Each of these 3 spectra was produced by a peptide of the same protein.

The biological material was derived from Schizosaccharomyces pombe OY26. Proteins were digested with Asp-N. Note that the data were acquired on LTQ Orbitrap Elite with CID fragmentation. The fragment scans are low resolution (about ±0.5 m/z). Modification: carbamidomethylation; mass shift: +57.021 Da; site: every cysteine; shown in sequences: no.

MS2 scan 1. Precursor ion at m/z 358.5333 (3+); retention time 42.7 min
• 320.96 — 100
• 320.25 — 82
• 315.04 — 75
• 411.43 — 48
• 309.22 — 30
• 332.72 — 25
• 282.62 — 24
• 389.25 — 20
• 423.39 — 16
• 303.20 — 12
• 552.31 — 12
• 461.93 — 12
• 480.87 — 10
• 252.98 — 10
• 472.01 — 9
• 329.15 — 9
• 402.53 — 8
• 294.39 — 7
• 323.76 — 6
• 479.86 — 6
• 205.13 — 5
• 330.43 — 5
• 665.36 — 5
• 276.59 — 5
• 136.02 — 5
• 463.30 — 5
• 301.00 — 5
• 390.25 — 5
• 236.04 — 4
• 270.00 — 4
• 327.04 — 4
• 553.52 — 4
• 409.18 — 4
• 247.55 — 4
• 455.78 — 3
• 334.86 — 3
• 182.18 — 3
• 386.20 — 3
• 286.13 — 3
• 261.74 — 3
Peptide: DHRLYTRL
Posterior probability: 99%
Also possible: none
Marked peaks: 136.02 Imm-Y, 205.13 b3++, 252.98 b2, 261.74 b4++, 276.59 y4++, 315.04 b7+++, 320.25 y7+++, 389.25 y3, 390.25 y3 iso1, 409.18 b3, 411.43 y6++, 472.01 b7++, 479.86 y7++, 552.31 y4, 665.36 y5

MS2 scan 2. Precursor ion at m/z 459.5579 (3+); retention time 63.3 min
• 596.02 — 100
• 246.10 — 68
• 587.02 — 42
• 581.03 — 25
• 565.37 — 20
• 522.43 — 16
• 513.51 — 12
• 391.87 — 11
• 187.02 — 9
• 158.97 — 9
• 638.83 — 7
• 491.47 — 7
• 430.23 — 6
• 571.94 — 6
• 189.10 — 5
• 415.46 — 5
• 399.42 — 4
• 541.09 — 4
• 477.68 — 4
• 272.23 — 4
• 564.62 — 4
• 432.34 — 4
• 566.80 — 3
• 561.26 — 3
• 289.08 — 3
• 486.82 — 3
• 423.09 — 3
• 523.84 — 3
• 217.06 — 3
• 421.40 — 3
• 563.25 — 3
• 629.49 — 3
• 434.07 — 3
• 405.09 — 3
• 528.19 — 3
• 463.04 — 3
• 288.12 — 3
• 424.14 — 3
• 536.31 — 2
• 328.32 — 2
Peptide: DAFALHERGYPT
Posterior probability: 99%
Also possible: none
Marked peaks: 158.97 a2, 187.02 b2, 217.06 y2, 328.32 b6++, 391.87 y10-H2O+++ or y10-NH3+++, 405.09 b4, 430.23 y7++, 486.82 y8++, 513.51 y9-H2O++, 522.43 y9++, 581.03 b10++, 587.02 y10-H2O++, 596.02 y10++, 629.49 b11++

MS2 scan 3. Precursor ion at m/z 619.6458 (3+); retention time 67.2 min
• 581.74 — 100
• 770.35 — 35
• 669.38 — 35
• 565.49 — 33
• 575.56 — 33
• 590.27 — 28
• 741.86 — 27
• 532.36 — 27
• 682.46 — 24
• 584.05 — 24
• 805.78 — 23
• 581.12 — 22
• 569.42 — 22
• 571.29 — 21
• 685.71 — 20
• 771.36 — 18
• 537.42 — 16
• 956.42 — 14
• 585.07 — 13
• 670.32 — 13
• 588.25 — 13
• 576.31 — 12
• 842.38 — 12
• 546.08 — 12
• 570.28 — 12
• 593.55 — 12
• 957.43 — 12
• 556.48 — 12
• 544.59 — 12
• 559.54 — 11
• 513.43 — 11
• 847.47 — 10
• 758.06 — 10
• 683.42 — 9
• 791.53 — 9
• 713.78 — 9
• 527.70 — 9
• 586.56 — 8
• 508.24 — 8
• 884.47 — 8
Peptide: DARLLLCNMTHRGATGA
Posterior probability: 99%
Also possible: none
Marked peaks: 508.24 y10++, 532.36 y6, 544.59 b9++, 569.42 b5, 581.74 y16+++, 588.25 y11++, 669.38 y7, 670.32 y7 iso1, 682.46 b6, 683.42 b6 iso1, 741.86 b12++, 758.06 y14++, 770.35 y8, 771.36 y8 iso1

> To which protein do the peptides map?
Glutamate synthase [NADH] (glt1, Q9C102).